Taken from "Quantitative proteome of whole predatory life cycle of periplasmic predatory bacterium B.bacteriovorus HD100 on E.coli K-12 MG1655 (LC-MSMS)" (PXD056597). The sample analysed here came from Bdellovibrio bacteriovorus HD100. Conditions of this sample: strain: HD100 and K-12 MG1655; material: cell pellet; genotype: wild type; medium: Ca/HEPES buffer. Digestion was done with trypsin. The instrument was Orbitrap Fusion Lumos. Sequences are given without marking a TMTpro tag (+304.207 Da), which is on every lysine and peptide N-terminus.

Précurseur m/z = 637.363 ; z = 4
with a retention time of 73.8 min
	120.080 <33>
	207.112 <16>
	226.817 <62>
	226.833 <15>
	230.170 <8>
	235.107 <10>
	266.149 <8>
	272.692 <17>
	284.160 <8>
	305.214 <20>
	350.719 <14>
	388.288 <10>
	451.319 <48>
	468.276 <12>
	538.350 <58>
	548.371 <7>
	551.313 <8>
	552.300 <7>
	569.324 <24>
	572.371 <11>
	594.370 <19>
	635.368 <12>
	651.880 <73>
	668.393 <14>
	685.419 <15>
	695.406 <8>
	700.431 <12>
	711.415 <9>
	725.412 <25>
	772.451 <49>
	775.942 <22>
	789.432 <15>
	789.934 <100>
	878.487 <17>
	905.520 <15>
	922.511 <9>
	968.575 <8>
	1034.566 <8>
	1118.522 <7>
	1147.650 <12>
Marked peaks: y1 +K (451.319), y2 +S (538.350), y3 +F (685.419), y4 +S (772.451), y6 +PV (968.575), b1 +Y (468.276), b2 +T (569.324), b3 +V (668.393), b5++ +SK (594.370), b6++ +D (651.880), b7++ +F (725.412), b8++ +E (789.934), b2-H2O (551.313), b11-H2O++ (922.511), int SF-CO (207.112), int SF (235.107), int PVS-H2O (266.149), int PVS (284.160), int SKD (635.368), int KDF (695.406), immonium F (120.080), whole tag (305.214)
Candidate: YTVSKDFEPVSFSK
How sure: confident
Modified residues: only the fixed ones
Calculated monoisotopic mass: 2545.4250 Da
Explained intensity: 68%
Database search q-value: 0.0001
Taxon: Bdellovibrio bacteriovorus
Observed mass: 2545.423 Da